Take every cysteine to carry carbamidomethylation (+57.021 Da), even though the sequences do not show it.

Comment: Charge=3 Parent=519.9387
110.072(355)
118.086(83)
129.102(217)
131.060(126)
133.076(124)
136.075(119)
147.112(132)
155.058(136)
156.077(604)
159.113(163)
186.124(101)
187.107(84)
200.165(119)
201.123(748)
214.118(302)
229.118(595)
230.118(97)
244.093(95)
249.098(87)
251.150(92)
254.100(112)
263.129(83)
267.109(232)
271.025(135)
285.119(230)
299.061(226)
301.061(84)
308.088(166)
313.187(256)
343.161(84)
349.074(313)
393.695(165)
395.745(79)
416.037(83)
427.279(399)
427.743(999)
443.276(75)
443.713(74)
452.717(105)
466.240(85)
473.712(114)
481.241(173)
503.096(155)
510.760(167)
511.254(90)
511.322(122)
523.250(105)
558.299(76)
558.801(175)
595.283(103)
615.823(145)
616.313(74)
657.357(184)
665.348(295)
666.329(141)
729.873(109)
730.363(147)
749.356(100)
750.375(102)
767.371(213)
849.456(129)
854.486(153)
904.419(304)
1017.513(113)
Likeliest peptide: VEVNVIHTANPVEH
ID confidence: very strong, 99%
Chemical formula: C68H108N20O22; Theoretical neutral mass: 1556.7947 Da; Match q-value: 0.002; Source protein: Calsyntenin-1 (Clstn1, Q9EPL2); Taxon: Mus musculus; Neutral mass: 1556.794 Da
Matched peaks: 156.077 (y1+ +H), 285.119 (y2+ +E), 481.241 (y4+ +PV), 595.283 (y5+ +N), 666.329 (y6+ +A), 767.371 (y7+ +T), 904.419 (y8+ +H), 452.717 (y8++), 1017.513 (y9+ +I), 558.801 (y10++ +V), 615.823 (y11++ +N), 665.348 (y12++ +V), 729.873 (y13++ +E), 229.118 (b2+ +VE), 267.109 (y2-H2O+), 749.356 (y7-H2O+), 443.713 (y8-H2O++), 201.123 (a2+), 186.124 (int. VN-CO), 214.118 (int. VN), 251.150 (int. IH), 313.187 (int. VNV), 343.161 (int. EVN), 110.072 (immonium H)

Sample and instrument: Species: Mus musculus. Sample conditions: material: cerebrospinal fluid; extract: ENRICH-iST bead enrichment. Digestion enzyme: trypsin. The mass spectrometer used for acquisition was Q Exactive.